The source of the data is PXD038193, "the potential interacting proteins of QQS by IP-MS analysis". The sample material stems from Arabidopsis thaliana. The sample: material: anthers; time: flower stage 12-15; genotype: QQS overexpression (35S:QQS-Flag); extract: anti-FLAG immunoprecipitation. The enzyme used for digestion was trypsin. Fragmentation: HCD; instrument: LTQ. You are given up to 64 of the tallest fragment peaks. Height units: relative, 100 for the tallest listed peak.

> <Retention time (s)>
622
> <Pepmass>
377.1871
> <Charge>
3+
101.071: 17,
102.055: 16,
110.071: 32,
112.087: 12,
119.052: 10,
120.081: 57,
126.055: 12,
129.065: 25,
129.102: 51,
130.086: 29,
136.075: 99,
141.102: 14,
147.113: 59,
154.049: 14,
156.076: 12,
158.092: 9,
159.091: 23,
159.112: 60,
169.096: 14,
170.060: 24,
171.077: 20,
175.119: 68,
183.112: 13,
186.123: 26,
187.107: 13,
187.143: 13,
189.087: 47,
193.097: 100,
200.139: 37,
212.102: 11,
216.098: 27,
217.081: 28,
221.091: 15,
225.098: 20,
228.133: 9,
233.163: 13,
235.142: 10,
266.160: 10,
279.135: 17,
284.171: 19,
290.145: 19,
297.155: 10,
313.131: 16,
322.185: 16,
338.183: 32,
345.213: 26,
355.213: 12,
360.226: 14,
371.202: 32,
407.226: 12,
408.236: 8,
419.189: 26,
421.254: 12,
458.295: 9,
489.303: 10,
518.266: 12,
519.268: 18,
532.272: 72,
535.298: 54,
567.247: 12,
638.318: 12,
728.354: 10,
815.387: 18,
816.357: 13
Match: TNVSDELSHK, probability 90%
Modified residues: none; Theoretical neutral mass: 1128.5411 Da
Interpreted peaks: 102.06 E immonium, 110.07 H immonium, 129.10 y1-H2O, 130.09 y1-NH3, 147.11 y1, 216.10 b2, 266.16 y2-H2O, 284.17 y2, 297.16 b3-H2O, 371.20 y3, 728.35 y6, 815.39 y7